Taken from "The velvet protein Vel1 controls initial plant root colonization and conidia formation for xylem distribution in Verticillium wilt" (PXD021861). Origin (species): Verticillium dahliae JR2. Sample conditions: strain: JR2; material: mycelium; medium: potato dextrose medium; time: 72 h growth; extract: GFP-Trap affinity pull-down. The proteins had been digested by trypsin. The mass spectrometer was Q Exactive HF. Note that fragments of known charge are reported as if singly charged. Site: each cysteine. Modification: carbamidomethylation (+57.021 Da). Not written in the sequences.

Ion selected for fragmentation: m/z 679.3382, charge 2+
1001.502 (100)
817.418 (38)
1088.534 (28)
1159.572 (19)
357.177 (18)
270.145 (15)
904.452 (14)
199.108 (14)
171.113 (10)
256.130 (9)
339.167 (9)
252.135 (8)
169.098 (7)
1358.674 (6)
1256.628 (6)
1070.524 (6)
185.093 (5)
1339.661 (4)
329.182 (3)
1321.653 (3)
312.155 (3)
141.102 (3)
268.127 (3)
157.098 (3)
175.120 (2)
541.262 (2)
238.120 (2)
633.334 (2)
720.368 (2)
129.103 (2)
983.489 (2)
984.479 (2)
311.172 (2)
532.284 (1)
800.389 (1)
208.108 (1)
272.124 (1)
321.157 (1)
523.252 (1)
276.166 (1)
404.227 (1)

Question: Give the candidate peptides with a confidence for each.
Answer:
1. TPASPSPSTQQTR (very high, 99%)

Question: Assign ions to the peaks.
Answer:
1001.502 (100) [y9]
817.418 (38) [y7]
1088.534 (28) [y10]
1159.572 (19) [y11]
357.177 (18) [b4]
270.145 (15) [b3]
904.452 (14) [y8]
199.108 (14) [b2]
171.113 (10) [a2]
256.130 (9) [internal PAS]
339.167 (9) [b4-18]
252.135 (8) [b3-18]
169.098 (7) [internal PA]
1358.674 (6) [?]
1256.628 (6) [y12]
1070.524 (6) [y10-18]
185.093 (5) [internal SP]
1339.661 (4) [?]
329.182 (3) [a4]
1321.653 (3) [?]
312.155 (3) [?]
141.102 (3) [internal PA-28]
268.127 (3) [?]
157.098 (3) [internal SP-28]
175.120 (2) [y1]
541.262 (2) [b6]
238.120 (2) [internal PAS-18]
633.334 (2) [y5]
720.368 (2) [y6]
129.103 (2) [?]
983.489 (2) [y9-18]
984.479 (2) [y9-17]
311.172 (2) [?]
532.284 (1) [y4]
800.389 (1) [y7-17]
208.108 (1) [?]
272.124 (1) [internal SPS]
321.157 (1) [?]
523.252 (1) [b6-18]
276.166 (1) [y2]
404.227 (1) [y3]

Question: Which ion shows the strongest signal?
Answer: The peak at m/z 1001.502 is assigned to y9, which represents the last 9 residues (PSPSTQQTR), charge 1+.

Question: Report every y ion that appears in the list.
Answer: y1, y2, y3, y4, y5, y6, y7, y8, y9, y10, y11 and y12.

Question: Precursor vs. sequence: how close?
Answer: -1.1 ppm, based on a calculated m/z of 679.3390.

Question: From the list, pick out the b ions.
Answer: b2, b3, b4 and b6.